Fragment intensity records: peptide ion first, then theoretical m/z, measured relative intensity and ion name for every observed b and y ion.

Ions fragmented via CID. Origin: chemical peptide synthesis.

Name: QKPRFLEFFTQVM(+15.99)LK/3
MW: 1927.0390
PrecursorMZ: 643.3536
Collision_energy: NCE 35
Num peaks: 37
204.120 1 y3++
253.654 1 y4++
257.161 1 b2
260.197 5 y2
317.683 2 y5++
329.195 3 b5++
354.214 1 b3
368.207 10 y6++
407.232 12 y3
441.741 25 y7++
506.301 38 y4
510.315 14 b4
515.276 56 y8++
523.793 5 b8++
579.797 11 y9++
597.327 14 b9++
634.359 86 y5
636.339 6 y10++
647.851 1 b10++
657.383 1 b5
709.873 2 y11++
711.880 3 b11++
735.407 58 y6
761.414 5 b12++
770.467 5 b6
834.932 8 b13++
836.450 100 y13++
882.475 50 y7
899.510 5 b7
900.497 5 y14++
1029.544 23 y8
1046.578 2 b8
1158.586 7 y9
1193.647 1 b9
1271.670 1 y10
1294.694 1 b10
1418.739 1 y11

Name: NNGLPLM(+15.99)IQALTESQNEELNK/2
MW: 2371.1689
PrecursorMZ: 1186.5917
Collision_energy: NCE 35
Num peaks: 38
374.240 2 y3
399.199 3 b4
496.251 1 b5
503.282 3 y4
596.278 1 y10++
609.336 1 b6
632.325 3 y5
652.820 1 y11++
746.368 5 y6
752.368 1 y13++
756.371 3 b7
808.910 2 y14++
869.455 3 b8
874.427 4 y7
882.428 2 y15++
961.458 26 y8
987.496 100 y17++
997.514 8 b9
1044.038 13 y18++
1068.551 8 b10
1072.549 18 y19++
1090.501 14 y9
1129.570 10 y20++
1191.549 6 y10
1282.682 4 b12
1304.633 19 y11
1375.670 19 y12
1411.725 7 b13
1498.757 2 b14
1503.729 13 y13
1616.813 14 y14
1626.816 2 b15
1740.859 1 b16
1763.848 4 y15
1869.901 4 b17
1876.932 1 y16
1973.985 23 y17
1998.944 3 b18

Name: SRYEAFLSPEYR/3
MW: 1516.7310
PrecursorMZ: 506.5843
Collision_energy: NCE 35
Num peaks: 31
175.119 2 y1
204.106 1 b3++
234.116 1 y3++
244.140 1 b2
268.627 1 b4++
282.642 37 y4++
304.145 2 b5++
326.158 55 y5++
338.182 7 y2
377.680 21 b6++
382.701 22 y6++
434.222 71 b7++
456.235 5 y7++
467.225 7 y3
477.738 97 b8++
491.753 7 y8++
526.264 2 b9++
536.246 4 b4
556.275 1 y9++
564.278 100 y4
590.785 2 b10++
607.283 17 b5
651.310 76 y5
672.317 4 b11++
754.352 30 b6
764.394 12 y6
867.436 22 b7
911.462 1 y7
954.468 14 b8
982.499 1 y8
1180.563 1 b10

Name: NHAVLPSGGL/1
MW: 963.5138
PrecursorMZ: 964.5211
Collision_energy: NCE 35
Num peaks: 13
323.146 19 b3
333.177 1 y4
422.215 37 b4
430.230 29 y5
535.299 100 b5
543.314 40 y6
632.352 2 b6
642.382 5 y7
713.419 9 y8
719.383 3 b7
776.405 12 b8
833.426 14 b9
850.478 6 y9

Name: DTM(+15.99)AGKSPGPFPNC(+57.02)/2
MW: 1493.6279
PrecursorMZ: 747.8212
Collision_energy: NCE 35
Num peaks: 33
293.091 3 y2
354.155 1 b7++
364.117 12 b3
390.144 62 y3
431.192 1 b9++
435.154 17 b4
492.176 15 b5
502.237 3 y9++
530.748 1 y10++
537.213 4 y4
553.253 3 b11++
566.266 3 y11++
601.779 10 b12++
620.271 24 b6
634.265 18 y5
639.784 51 y12++
658.801 41 b13++
690.308 35 y13++
691.287 17 y6
707.303 93 b7
788.340 100 y7
804.356 10 b8
861.377 17 b9
875.372 40 y8
958.430 6 b10
1003.467 19 y9
1060.488 58 y10
1105.498 88 b11
1131.525 32 y11
1202.551 2 b12
1278.561 1 y12
1316.594 7 b13
1379.608 1 y13

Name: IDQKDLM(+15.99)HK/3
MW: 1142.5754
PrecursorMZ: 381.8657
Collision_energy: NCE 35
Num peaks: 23
142.589 1 y2++
147.113 2 y1
216.107 1 y3++
229.118 5 b2
243.140 1 b4++
272.649 17 y4++
284.172 1 y2
300.653 4 b5++
330.163 5 y5++
357.177 4 b3
357.195 4 b6++
394.210 2 y6++
430.713 1 b7++
431.207 2 y3
458.239 23 y7++
485.272 6 b4
499.242 5 b8++
515.753 100 y8++
544.291 3 y4
600.299 6 b5
659.318 1 y5
787.413 1 y6
860.418 1 b7

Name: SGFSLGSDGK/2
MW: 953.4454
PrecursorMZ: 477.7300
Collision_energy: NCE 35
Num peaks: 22
145.061 2 b2
147.113 1 y1
204.134 7 y2
232.111 1 y5++
288.653 1 y6++
292.129 24 b3
319.161 5 y3
332.169 1 y7++
379.161 16 b4
405.703 58 y8++
406.193 58 y4
434.214 2 y9++
463.215 100 y5
492.245 21 b5
549.267 4 b6
576.299 33 y6
636.299 2 b7
663.331 82 y7
751.326 8 b8
808.347 1 b9
810.399 17 y8
867.421 2 y9

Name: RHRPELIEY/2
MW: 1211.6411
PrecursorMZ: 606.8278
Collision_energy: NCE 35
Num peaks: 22
182.081 2 y1
274.164 2 b4++
294.167 8 b2
311.124 3 y2
338.686 43 b5++
395.228 17 b6++
424.208 1 y3
450.268 19 b3
451.770 31 b7++
460.248 1 y7++
516.291 100 b8++
528.777 2 y8++
537.292 2 y4
547.321 1 b4
666.334 1 y5
676.364 3 b5
763.387 18 y6
789.448 1 b6
902.532 2 b7
919.488 8 y7
1031.574 1 b8
1056.547 21 y8